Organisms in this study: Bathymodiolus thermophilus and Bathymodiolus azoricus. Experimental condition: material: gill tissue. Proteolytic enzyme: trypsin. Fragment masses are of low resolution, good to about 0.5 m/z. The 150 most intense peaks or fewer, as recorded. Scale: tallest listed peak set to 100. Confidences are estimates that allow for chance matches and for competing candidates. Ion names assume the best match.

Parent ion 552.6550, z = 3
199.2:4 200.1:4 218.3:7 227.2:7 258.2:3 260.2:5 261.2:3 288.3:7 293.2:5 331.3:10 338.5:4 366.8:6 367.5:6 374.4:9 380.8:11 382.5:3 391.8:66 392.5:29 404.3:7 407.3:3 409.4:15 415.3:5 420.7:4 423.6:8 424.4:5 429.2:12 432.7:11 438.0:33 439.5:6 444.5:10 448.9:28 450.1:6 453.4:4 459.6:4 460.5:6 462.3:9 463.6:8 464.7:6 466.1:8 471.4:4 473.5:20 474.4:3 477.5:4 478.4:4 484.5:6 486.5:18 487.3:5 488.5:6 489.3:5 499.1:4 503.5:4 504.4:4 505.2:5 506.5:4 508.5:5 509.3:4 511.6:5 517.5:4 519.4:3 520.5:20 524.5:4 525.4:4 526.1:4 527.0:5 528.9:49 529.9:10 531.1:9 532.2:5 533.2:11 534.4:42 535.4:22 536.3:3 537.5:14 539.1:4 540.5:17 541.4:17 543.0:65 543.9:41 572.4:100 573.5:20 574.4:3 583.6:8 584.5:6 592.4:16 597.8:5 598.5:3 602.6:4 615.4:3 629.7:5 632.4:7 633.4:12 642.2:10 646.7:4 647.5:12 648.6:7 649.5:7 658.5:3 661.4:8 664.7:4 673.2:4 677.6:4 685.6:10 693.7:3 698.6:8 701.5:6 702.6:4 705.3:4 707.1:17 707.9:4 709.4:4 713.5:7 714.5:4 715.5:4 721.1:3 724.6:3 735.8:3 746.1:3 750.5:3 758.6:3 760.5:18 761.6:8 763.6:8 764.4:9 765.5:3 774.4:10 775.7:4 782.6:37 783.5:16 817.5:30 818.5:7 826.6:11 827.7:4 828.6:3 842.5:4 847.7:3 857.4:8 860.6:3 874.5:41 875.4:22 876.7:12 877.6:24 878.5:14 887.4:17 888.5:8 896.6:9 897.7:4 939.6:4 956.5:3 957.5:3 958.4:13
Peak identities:
200.1	b2
374.4	y3
380.8	b7++
391.8	y7++
438.0	b8++
448.9	y8++
462.3	b4
473.5	y4
474.4	y4 isotope
486.5	b9++
543.0	b10++
572.4	y5
573.5	y5 isotope
592.4	b11++
642.2	b12++
685.6	y6
760.5	b7
761.6	b7 isotope
764.4	y14++
782.6	y7
783.5	y7 isotope
874.5	b8
875.4	b8 isotope
896.6	y8
897.7	y8 isotope
Top candidate: KAFDQGLNPIVVINK (firm, 99%)
Modified residues: none | Formula: C76H126N20O21 | Error: +1.5 ppm | Matched intensity: 38% | Bonds covered: 9 of 14 | Observed mass: 1654.943 Da | Residues whose order the peaks leave open: F3-D4, Q5-L7, I13-K15